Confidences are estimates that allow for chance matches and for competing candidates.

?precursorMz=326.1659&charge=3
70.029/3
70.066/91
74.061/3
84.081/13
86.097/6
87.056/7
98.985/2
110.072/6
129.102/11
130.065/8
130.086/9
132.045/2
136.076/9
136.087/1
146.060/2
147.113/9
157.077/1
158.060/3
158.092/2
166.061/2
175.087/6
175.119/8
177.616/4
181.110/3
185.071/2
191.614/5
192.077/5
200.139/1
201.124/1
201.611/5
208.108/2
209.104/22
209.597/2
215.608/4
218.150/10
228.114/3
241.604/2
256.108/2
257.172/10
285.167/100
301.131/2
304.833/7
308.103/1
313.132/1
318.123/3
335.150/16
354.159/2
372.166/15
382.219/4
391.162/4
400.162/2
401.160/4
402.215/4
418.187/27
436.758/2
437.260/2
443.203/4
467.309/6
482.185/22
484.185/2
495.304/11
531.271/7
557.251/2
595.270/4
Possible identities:
1. R[Methyl]GGPLM[Oxidation]C[Carbamidomethyl]R | 95%
Formula: C38H69N15O11S2; Mass error: +1.7 ppm; Explained intensity: 61%; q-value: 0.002; Source protein: RNA-binding protein 33 (RBM33, Q96EV2); Taxon: Homo sapiens; Precursor neutral mass: 975.476 Da
Explained peaks:
175.119 y1
335.150 y2
482.185 y3
595.270 y4
285.167 b3
382.219 b4
191.614 b4^2
495.304 b5
158.092 y1-NH3
318.123 y2-NH3
418.187 y3-CH4SO
531.271 y4-CH4SO
257.172 a3
467.309 a5
304.833 precursor-CH4SO^3
70.066 imm P
86.097 imm L/I

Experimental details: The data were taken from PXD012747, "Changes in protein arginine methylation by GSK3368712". Species sampled: Homo sapiens. Digestion was done with trypsin. Which fragmentation method? HCD.